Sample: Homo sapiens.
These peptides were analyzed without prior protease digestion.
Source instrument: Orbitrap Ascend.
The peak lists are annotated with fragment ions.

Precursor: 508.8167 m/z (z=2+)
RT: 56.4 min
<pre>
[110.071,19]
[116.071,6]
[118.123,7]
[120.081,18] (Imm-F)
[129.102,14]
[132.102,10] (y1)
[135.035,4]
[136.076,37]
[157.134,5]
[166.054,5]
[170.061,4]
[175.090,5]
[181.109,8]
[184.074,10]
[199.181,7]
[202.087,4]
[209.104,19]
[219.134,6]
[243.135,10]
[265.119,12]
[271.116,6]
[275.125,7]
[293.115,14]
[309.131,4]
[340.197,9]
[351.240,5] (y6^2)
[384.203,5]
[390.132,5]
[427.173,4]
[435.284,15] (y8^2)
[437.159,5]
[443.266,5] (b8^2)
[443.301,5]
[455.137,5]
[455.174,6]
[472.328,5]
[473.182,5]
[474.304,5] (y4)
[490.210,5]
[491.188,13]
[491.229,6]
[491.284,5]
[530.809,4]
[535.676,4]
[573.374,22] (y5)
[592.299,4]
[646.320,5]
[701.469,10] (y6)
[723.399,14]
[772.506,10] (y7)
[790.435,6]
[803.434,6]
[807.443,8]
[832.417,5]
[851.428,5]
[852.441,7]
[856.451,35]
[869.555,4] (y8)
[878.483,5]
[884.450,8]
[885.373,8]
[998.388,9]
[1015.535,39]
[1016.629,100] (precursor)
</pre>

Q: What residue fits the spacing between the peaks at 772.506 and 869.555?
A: The step is 97.049; proline (P) has residue mass 97.053 and matches it.

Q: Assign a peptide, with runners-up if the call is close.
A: FPAKVVSRL, probability 99%